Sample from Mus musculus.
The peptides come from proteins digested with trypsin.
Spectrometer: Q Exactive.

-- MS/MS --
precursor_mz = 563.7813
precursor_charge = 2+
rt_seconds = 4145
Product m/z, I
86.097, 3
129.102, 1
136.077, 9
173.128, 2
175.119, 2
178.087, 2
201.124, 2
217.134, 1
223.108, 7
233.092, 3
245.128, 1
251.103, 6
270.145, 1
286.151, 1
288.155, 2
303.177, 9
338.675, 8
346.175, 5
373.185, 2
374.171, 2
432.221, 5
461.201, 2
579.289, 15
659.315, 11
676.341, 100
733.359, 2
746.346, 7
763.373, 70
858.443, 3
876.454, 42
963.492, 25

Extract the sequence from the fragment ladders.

The precursor appears at m/z 563.7813 with charge 2+; its neutral mass is 1125.548 Da.

y series (read from the C-terminus; start 19.018, water plus a proton):
y1 175.119: +156.101 = R
y2 303.177: +128.058 = Q
y3 432.221: +129.044 = E
y4 579.289: +147.068 = F
y5 676.341: +97.052 = P
y6 763.373: +87.032 = S
y7 876.454: +113.081 = L/I
y8 963.492: +87.038 = S
From the last y ion to the whole peptide (MH+): 163.06 = Y

The spectrum is assigned to YSLSPFEQR, calculated mass 1125.545 Da. These steps cannot tell L from I.

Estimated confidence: almost certain, 99%
Labelled peaks:
m/z 86.10: immonium L/I
m/z 136.08: immonium Y
m/z 173.13: int. SL-CO
m/z 175.12: y1
m/z 201.12: int. SL
m/z 217.13: int. PF-CO
m/z 223.11: a2
m/z 233.09: b2-H2O
m/z 245.13: int. PF
m/z 251.10: b2
m/z 270.15: int. SLS-H2O
m/z 286.15: y2-NH3
m/z 288.16: int. SLS
m/z 303.18: y2
m/z 338.68: y5²⁺
m/z 346.18: b3-H2O
m/z 373.19: y6-H2O²⁺
m/z 374.17: int. PFE
m/z 432.22: y3
m/z 461.20: int. SPFE
m/z 579.29: y4
m/z 659.32: y5-NH3
m/z 676.34: y5
m/z 746.35: y6-NH3
m/z 763.37: y6
m/z 858.44: y7-H2O
m/z 876.45: y7
m/z 963.49: y8